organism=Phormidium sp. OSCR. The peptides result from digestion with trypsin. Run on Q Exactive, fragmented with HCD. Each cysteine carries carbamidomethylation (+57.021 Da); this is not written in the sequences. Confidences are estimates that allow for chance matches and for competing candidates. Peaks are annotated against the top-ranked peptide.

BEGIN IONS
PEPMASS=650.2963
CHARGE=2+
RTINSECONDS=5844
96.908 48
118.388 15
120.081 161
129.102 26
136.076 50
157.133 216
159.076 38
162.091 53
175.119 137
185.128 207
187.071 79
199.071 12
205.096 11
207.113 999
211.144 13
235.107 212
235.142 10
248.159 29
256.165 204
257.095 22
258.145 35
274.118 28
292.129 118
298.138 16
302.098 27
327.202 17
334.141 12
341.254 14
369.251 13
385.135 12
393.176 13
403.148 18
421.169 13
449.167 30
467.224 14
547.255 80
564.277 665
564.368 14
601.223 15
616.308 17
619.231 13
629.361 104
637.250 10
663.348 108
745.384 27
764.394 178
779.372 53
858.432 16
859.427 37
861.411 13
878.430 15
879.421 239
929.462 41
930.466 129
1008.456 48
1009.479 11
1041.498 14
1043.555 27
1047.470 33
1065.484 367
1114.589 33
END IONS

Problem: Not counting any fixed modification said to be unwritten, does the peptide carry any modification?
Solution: Nope.

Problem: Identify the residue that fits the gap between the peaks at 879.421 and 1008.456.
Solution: The separation is 129.035, consistent with glutamate (E) at residue mass 129.043.

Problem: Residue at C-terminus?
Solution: Arginine, R.

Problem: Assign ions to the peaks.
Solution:
207.113  a2
564.277  y4
1065.484  y9
879.421  y7
235.107  b2
764.394  y6
120.081  imm(F)
175.119  y1
292.129  b3
663.348  y5
547.255  y4-NH3
187.071  int(GE)
136.076  imm(Y)
1008.456  y8
159.076  int(GE-CO)
1047.470  y9-H2O
449.167  int(FGED)
274.118  b3-H2O
302.098  int(GED)
403.148  int(GEDT)
467.224  y3
393.176  a4
421.169  b4
861.411  y7-H2O
619.231  b6-H2O
334.141  int(FGE)
205.096  int(FG)
637.250  b6

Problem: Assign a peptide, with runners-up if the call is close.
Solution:
1. SFGEDTVPYER, firm